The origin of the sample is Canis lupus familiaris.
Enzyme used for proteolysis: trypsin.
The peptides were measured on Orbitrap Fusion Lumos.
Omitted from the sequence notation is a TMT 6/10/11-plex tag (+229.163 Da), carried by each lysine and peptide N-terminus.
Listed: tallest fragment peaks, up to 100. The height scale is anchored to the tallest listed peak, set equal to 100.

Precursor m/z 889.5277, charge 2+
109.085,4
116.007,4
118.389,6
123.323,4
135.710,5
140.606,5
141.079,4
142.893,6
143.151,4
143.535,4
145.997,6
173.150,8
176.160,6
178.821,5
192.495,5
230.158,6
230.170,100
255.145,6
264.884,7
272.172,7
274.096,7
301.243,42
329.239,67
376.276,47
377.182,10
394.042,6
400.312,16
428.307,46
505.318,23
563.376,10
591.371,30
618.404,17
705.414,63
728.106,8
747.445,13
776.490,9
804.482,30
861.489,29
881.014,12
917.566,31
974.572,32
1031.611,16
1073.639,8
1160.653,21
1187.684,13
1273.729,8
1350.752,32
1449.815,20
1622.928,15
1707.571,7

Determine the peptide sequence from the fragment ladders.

Converting the precursor at m/z 889.5277 (2+) to neutral mass gives 1777.041 Da.

y series | from C-terminus | start H2O + H+ (19.018):
y1 376.276: +357.258 = K(+229.16)
y2 505.318: +129.042 = E
y3 618.404: +113.086 = L/I
y4 747.445: +129.041 = E
y5 861.489: +114.044 = N
y6 974.572: +113.083 = L/I
y7 1073.639: +99.067 = V
y8 1187.684: +114.045 = N
y9 1350.752: +163.068 = Y
y10 1449.815: +99.063 = V
Gap between the last y ion and the whole peptide (MH+): 328.23 = V with the terminal +229.16

b series, read from the N-terminus, beginning at a proton (1.007):
b1 329.239: +328.232 = V with the terminal +229.16
b2 428.307: +99.068 = V
b3 591.371: +163.064 = Y
b4 705.414: +114.043 = N
b5 804.482: +99.068 = V
b6 917.566: +113.084 = L/I
b7 1031.611: +114.045 = N
b8 1160.653: +129.042 = E
b9 1273.729: +113.076 = L/I
Between the last b ion and the whole peptide (MH+ - H2O): 486.31 = maybe E + K(+229.16); order not shown

Answer: the peptide is VVYNVLNELEK, with calculated mass 1777.039 Da. The steps do not tell L from I, so the letters chosen there are not shown by the ladders.

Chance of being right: 99%
Annotation: [(376.276, "y1+"), (505.318, "y2+"), (618.404, "y3+"), (747.445, "y4+"), (861.489, "y5+"), (974.572, "y6+"), (1073.639, "y7+"), (1187.684, "y8+"), (1350.752, "y9+"), (1449.815, "y10+"), (329.239, "b1+"), (428.307, "b2+"), (591.371, "b3+"), (705.414, "b4+"), (804.482, "b5+"), (917.566, "b6+"), (1031.611, "b7+"), (1160.653, "b8+"), (1273.729, "b9+"), (301.243, "a1+"), (400.312, "a2+"), (563.376, "a3+"), (776.490, "a5+"), (881.014, "prec-NH3++"), (377.182, "VYN internal"), (230.170, "cleaved tag")]